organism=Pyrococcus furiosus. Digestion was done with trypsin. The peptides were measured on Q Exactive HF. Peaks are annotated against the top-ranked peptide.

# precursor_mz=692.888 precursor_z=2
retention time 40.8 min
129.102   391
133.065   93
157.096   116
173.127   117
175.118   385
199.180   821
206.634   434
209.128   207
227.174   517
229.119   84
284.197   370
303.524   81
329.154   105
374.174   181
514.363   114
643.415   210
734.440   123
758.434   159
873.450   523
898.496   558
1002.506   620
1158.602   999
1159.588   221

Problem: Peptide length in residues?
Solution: Number of residues: 12.

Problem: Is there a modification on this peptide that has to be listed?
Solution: None to report.

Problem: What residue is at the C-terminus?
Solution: Arginine, R.

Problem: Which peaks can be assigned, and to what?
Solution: int GV-CO at 129.102, int GV at 157.096, y1 at 175.118, a2 at 199.180, b2 at 227.174, int VE at 229.119, b3 at 284.197, y4 at 514.363, y5 at 643.415, y6 at 758.434, y8 at 1002.506, y10 at 1158.602

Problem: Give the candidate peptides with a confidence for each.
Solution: ILGVEDDEIIIR - firm